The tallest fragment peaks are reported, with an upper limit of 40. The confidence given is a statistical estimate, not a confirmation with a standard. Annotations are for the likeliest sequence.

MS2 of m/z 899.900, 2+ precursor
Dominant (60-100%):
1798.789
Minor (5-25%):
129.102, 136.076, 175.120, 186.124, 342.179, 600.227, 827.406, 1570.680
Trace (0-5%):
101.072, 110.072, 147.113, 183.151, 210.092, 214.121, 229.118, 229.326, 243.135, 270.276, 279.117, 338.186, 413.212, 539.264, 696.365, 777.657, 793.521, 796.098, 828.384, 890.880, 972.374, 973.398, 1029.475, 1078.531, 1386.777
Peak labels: 175.120 [y1 +R]; 338.186 [y2 +Y]; 696.365 [y6]; 827.406 [y7 +M]; 1029.475 [y9 +SD]; 1570.680 [y14]; 229.118 [b2 +ID]; 600.227 [b5 +SFD[Cation:Na]]; 1798.789 [parent]; 136.076 [imm(Y)]
Candidate: IDSFDAVSDMIGSTYR, carrying a sodium ion in place of a proton (+21.982 Da) at an undetermined site
ID confidence: 0.40
Not ruled out: anything else - 0.60
Precursor neutral mass: 1797.785 Da

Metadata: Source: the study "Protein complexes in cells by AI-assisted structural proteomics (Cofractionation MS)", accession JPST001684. The sample comes from Bacillus subtilis subsp. subtilis str. 168. Experimental condition: strain: 168. Proteolysis: trypsin. The mass spectrometer was Q Exactive.